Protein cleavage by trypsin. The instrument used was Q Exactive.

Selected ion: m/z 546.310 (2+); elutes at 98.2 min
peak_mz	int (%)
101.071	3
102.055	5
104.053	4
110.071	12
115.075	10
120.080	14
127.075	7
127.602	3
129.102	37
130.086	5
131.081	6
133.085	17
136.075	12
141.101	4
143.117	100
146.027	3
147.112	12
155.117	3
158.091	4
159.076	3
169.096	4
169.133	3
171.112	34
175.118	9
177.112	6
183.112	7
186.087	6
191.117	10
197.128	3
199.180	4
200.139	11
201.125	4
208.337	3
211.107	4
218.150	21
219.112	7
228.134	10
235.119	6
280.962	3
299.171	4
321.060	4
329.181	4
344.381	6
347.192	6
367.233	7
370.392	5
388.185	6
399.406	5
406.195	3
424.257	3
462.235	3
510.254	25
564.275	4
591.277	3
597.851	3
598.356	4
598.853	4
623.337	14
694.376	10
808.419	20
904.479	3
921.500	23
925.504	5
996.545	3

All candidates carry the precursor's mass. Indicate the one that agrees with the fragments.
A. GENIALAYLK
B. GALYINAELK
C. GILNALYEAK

C
Matched ions (b and y): 1 for A, 1 for B and 9 for C.

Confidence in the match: 0.99
Fragment annotation:
imm. E	102.055
y1-H2O	129.102
y1-NH3	130.086
imm. Y	136.075
a2	143.117
y1	147.112
int(NA-CO)	158.091
b2	171.112
int(NA)	186.087
y2-H2O	200.139
y2-NH3	201.125
y2	218.150
int(LN)	228.134
int(LNA)	299.171
y3-H2O	329.181
y3	347.192
int(LYE-H2O)	388.185
int(LYE)	406.195
int(NALY)	462.235
y4	510.254
y5	623.337
y6	694.376
y7	808.419
y8-NH3	904.479
y8	921.500